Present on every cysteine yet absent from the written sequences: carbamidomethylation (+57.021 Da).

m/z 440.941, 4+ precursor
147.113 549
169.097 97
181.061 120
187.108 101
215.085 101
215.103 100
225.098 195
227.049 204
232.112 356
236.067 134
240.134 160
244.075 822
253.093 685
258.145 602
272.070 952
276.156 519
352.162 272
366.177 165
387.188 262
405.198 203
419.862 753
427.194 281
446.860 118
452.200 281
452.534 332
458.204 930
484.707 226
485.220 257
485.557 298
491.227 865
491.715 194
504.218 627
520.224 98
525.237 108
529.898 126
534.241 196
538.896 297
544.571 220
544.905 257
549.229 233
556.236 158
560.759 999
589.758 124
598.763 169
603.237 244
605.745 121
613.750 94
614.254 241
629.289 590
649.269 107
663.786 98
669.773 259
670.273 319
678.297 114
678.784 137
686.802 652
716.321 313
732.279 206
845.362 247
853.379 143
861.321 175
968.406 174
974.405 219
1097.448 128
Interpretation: ECVDHLSRDEDEEK (confidence 0.99)
PTMs: only the fixed ones | Chemical formula: C69H109N21O31S | Monoisotopic mass: 1759.7319 Da | Explained intensity: 59% | Cleavages seen: 11 of 13 | Precursor neutral mass: 1759.735 Da | Residues whose order the peaks leave open: S7-D9
Identified fragments:
147.113	y1
187.108	internal VD-CO
215.103	internal VD
225.098	internal DH-CO
253.093	internal DH
258.145	y2-H2O
272.070	b2-H2O
276.156	y2
352.162	internal VDH
366.177	internal DHL
387.188	y3-H2O
405.198	y3
419.862	y10^3
458.204	y11^3
491.227	y12^3
504.218	y8^2
520.224	y4
544.571	y13^3
544.905	y13^3+i
560.759	y9^2
629.289	y10^2
649.269	y5
669.773	b11-H2O^2
670.273	b11-H2O^2+i
678.784	b11^2
686.802	y11^2

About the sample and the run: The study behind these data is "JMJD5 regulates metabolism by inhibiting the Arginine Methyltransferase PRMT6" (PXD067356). The study covers Homo sapiens and Mus musculus. Recorded for this sample: genotype: JMJD5 wild type. Digest: trypsin. Instrument and fragmentation method: Orbitrap Fusion Lumos, HCD.